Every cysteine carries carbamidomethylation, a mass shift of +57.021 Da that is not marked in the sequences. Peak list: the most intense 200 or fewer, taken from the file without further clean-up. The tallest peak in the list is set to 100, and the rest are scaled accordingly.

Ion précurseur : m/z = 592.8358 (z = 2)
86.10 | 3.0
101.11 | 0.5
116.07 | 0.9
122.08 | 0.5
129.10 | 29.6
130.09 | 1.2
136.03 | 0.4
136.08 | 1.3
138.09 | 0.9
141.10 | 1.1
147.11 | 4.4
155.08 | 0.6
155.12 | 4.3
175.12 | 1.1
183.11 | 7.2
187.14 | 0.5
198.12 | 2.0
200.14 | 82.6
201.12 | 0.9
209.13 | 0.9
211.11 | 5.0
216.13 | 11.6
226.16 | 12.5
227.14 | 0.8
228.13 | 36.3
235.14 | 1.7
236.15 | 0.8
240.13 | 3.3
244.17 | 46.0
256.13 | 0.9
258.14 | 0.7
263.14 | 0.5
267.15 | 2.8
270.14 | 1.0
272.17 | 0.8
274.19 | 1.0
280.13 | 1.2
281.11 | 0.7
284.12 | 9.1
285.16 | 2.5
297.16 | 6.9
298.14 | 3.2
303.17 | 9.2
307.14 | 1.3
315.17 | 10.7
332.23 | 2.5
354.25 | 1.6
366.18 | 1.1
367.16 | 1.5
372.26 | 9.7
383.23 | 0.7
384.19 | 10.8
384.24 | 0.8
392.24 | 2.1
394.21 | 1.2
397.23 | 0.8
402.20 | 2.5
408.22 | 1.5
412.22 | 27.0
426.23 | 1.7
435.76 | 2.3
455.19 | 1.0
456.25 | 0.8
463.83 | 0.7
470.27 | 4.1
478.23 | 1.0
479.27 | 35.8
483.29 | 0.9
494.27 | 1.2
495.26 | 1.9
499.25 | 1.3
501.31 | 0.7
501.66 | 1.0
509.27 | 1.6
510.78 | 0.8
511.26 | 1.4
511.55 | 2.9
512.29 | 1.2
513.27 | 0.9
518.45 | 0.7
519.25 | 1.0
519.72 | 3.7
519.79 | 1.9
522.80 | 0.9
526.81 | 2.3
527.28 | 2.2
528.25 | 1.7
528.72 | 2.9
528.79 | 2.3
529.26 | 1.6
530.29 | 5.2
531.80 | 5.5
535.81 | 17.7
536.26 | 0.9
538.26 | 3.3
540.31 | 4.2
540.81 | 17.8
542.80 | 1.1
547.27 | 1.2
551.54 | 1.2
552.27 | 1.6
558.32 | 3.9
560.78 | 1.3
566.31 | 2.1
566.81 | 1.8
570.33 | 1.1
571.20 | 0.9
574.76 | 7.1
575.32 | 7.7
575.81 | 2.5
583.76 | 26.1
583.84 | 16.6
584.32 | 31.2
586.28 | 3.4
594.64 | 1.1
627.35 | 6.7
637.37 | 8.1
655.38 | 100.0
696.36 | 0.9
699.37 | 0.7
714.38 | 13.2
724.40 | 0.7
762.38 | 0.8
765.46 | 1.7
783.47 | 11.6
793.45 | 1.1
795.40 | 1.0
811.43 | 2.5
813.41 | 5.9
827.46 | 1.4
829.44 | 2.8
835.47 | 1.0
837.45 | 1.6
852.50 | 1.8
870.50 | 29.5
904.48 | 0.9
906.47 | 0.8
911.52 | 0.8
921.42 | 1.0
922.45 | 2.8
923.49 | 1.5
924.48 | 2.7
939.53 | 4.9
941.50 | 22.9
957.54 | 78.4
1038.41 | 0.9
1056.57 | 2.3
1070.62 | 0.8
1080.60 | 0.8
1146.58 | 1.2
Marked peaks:
147.11	y1 +K
244.17	y2 +P
372.26	y3 +K
558.32	y5 +GE
655.38	y6 +P
783.47	y7 +K
392.24	y7²⁺
870.50	y8 +S
435.76	y8²⁺
957.54	y9 +S
479.27	y9²⁺
1070.62	y10 +L
535.81	y10²⁺
228.13	b2 +NL
315.17	b3 +S
402.20	b4 +S
530.29	b5 +K
627.35	b6 +P
813.41	b8 +GE
941.50	b9 +K
519.79	b10²⁺ +P
129.10	y1-H2O
130.09	y1-NH3
226.16	y2-H2O
227.14	y2-NH3
354.25	y3-H2O
483.29	y4-H2O
540.31	y5-H2O
637.37	y6-H2O
765.46	y7-H2O
383.23	y7-H2O²⁺
852.50	y8-H2O
939.53	y9-H2O
470.27	y9-H2O²⁺
526.81	y10-H2O²⁺
211.11	b2-NH3
297.16	b3-H2O
298.14	b3-NH3
384.19	b4-H2O
512.29	b5-H2O
513.27	b5-NH3
795.40	b8-H2O
923.49	b9-H2O
924.48	b9-NH3
510.78	b10-H2O²⁺
511.26	b10-NH3²⁺
200.14	a2
584.32	prec-NH3²⁺
155.08	int(PG)
183.11	int(LS-H2O)
198.12	int(SK-H2O)
201.12	int(LS)
216.13	int(SK)
240.13	int(EK-H2O)
258.14	int(EK)
284.12	int(PGE)
285.16	int(SSK-H2O)
303.17	int(SSK)
412.22	int(KPGE)
509.27	int(PGEKP)
86.10	L/I immonium
101.11	K immonium
Suggested sequence: NLSSKPGEKPK - near certain, 99%
Molecular formula: C51H89N15O17
Calculated monoisotopic mass: 1183.6561 Da
Mass error: +0.8 ppm
Bond coverage: 9 of 10
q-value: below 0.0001
From protein: Adenine nucleotide transporter bt1 (KIW84_060801, A0A9D4W3W1)
Location: 214-224
Species: Pisum sativum
Stretches of unproven order: G7-E8

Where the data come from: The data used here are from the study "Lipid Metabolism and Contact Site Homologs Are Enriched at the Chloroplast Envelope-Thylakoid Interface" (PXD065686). The sample analysed here came from Lathyrus oleraceus. The study asks how lipids move from the chloroplast envelope to the thylakoid membrane, testing for direct membrane contacts. Pea chloroplast membranes were split into inner envelope and thylakoid fractions and then separated on continuous sucrose gradients. Serial gradient fractions were profiled by proteomics to find proteins enriched in an intermediate-density membrane population. Experimental condition: material: chloroplast membrane fraction; extract: sucrose gradient membrane fraction, in-gel tryptic digest. Protein digestion was performed with trypsin. Instrument for these spectra: Orbitrap Eclipse.